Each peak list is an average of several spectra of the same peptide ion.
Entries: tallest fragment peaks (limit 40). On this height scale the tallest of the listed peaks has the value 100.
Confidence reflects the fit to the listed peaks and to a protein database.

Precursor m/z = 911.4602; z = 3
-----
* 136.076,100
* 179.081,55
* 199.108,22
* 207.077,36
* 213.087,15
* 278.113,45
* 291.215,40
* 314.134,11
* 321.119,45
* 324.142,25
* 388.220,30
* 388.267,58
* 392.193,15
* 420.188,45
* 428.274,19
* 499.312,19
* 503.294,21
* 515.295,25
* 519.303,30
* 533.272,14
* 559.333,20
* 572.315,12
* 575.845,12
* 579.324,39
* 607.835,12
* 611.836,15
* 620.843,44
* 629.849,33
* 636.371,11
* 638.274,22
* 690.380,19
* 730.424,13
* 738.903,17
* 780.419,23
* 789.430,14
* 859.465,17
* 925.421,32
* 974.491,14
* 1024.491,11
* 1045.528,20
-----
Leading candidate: [iTRAQ4plex]-GSEK[iTRAQ4plex]PLEQTFATMVSSLGSGMMR (90%)
Theoretical neutral mass: 2731.3587 Da | Residues whose order the peaks leave open: G1-E7, F10-A11, S15-L17, G18-R23
Fragment matches: 515.295 = b7 2+ | 579.324 = b8 2+ | 620.843 = b9-H2O 2+ | 629.849 = b9 2+ | 638.274 = y6 | 738.903 = b11 2+ | 780.419 = b12-H2O 2+ | 789.430 = b12 2+ | 925.421 = y9 | 1024.491 = y10

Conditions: Organism(s): Plasmodium falciparum. Fragmented using HCD.